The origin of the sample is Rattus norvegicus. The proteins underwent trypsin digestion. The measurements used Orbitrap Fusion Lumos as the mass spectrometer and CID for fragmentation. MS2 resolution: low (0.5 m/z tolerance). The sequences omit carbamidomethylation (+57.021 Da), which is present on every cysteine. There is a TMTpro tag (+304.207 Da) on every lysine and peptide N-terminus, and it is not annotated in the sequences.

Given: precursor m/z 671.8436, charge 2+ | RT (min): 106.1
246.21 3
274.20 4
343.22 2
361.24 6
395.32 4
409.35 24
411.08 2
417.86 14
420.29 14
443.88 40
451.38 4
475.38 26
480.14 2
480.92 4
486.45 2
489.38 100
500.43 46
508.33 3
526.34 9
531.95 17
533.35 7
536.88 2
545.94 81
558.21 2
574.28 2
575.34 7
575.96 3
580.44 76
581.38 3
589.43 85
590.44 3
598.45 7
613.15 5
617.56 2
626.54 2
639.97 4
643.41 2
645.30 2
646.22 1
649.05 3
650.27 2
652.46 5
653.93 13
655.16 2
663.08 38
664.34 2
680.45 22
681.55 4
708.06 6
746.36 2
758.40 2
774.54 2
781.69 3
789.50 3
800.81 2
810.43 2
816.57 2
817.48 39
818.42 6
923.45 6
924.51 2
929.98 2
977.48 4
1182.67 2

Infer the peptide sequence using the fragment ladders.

Precursor m/z 671.8436 at 2+ works out to 1341.673 Da neutral mass.

The y-ion series, read from the C-terminus, with a start of 19.018 (water plus a proton):
y? 526.34: +507.32 = unidentified residues
y? 810.43: +284.09 = a gap that may be F + H, or H + M(+15.99), or Q + R (this step gives no order)
y? 923.45: +113.02 = L/I
Final y -> MH+: 419.23 = D with the terminal +304.21

b fragments, read from the N-terminus, starting with one proton (1.007):
b1 420.29: +419.28 = D with the terminal +304.21
b2 533.35: +113.06 = L/I
b3 680.45: +147.10 = F
b4 817.48: +137.03 = H
b5 977.48: +160.00 = C(+57.02)
Whole peptide (MH+, less water) minus the last b ion: 347.19 = unidentified residues

Combined: DLFHC(347.19 Da). These steps give only the mass of each gap. L = Leu or Ile.

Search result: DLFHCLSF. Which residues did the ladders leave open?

347.19 = LSF (calculated 347.185)
Its calculated mass is 1341.671 Da, and the precursor gives 1341.673.

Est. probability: 0.99
Ions assigned: 526.34: y4 | 810.43: y6 | 923.45: y7 | 420.29: b1 | 533.35: b2 | 680.45: b3 | 817.48: b4 | 409.35: b4^2 | 977.48: b5 | 489.38: b5^2 | 545.94: b6^2 | 589.43: b7^2 | 508.33: y4-H2O | 645.30: y5-H2O | 652.46: a3 | 789.50: a4 | 663.08: p-H2O^2 | 681.55: b3 M+1 | 818.42: b4 M+1 | 924.51: y7 M+1